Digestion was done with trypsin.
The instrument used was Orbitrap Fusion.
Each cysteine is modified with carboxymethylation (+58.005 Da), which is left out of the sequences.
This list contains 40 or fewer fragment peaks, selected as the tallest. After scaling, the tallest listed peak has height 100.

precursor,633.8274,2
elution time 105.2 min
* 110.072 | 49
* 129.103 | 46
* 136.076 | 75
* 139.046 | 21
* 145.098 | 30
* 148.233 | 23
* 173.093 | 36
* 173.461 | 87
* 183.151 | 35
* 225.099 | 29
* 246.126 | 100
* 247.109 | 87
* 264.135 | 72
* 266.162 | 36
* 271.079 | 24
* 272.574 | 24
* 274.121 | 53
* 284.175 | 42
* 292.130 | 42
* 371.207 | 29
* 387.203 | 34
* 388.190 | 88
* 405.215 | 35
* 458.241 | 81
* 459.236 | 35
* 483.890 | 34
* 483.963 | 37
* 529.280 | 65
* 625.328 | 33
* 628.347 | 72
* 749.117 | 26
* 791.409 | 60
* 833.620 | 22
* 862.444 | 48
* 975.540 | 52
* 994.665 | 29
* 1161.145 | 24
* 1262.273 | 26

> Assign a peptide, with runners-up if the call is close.
QYLAYVASSHK, probability 99%

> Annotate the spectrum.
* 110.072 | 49 Imm-H
* 129.103 | 46 y1-H2O
* 136.076 | 75 Imm-Y
* 139.046 | 21 unassigned
* 145.098 | 30 unassigned
* 148.233 | 23 unassigned
* 173.093 | 36 unassigned
* 173.461 | 87 unassigned
* 183.151 | 35 unassigned
* 225.099 | 29 int(SH)
* 246.126 | 100 unassigned
* 247.109 | 87 unassigned
* 264.135 | 72 a2
* 266.162 | 36 y2-H2O
* 271.079 | 24 unassigned
* 272.574 | 24 unassigned
* 274.121 | 53 b2-H2O
* 284.175 | 42 y2
* 292.130 | 42 b2
* 371.207 | 29 y3
* 387.203 | 34 b3-H2O
* 388.190 | 88 b3-NH3
* 405.215 | 35 b3
* 458.241 | 81 y4
* 459.236 | 35 b4-NH3
* 483.890 | 34 unassigned
* 483.963 | 37 unassigned
* 529.280 | 65 y5
* 625.328 | 33 parent-NH3^2
* 628.347 | 72 y6
* 749.117 | 26 unassigned
* 791.409 | 60 y7
* 833.620 | 22 unassigned
* 862.444 | 48 y8
* 975.540 | 52 y9
* 994.665 | 29 unassigned
* 1161.145 | 24 unassigned
* 1262.273 | 26 unassigned